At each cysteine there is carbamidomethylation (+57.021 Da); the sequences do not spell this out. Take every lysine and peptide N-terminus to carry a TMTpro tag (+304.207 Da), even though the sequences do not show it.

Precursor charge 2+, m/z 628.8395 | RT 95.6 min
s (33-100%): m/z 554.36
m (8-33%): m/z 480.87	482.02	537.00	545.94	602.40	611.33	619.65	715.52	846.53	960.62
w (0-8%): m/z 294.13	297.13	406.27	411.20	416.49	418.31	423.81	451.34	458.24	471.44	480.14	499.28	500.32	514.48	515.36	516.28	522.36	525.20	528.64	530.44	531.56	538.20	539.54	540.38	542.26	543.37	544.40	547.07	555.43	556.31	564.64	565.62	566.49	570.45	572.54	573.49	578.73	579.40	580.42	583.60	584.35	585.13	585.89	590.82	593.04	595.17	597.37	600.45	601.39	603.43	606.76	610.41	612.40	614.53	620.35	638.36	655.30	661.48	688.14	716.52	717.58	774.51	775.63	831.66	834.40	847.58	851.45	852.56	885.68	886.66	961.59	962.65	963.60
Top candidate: TPVLMNFM [98%]
Theoretical neutral mass: 1255.6629 Da
Precursor mass error: +1.2 ppm
Explained intensity: 25%
Protein match: Growth hormone-inducible transmembrane protein (GHITM, Q9H3K2)
Taxon: Homo sapiens
Termini: one end was not made by the enzyme
Fragment assignments: 715.52 [b4]; 960.62 [b6]; 846.53 [b5]; 602.40 [b3]; 619.65 [prec-H2O²⁺]; 655.30 [y5]; 525.20 [y4-NH3]; 542.26 [y4]; 406.27 [b1]; 851.45 [y7]; 297.13 [y2]; 411.20 [y3]; 638.36 [y5-NH3]; 716.52 [b4 isotope]; 847.58 [b5 isotope]; 543.37 [y4 isotope]; 961.59 [b6 isotope]; 603.43 [b3 isotope]; 852.56 [y7 isotope]

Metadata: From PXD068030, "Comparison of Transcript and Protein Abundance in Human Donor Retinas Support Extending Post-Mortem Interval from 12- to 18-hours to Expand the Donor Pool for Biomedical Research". Taxon: Homo sapiens. Sample conditions: material: retina (macular punch inferior to fovea); mixed in multiplex: post-mortem interval 12 h and 18 h, 7 donors; fraction: high pH fraction 30% acetonitrile. Digest: trypsin. Setup: Orbitrap Eclipse, CID. Fragment m/z values are accurate only to about 0.5.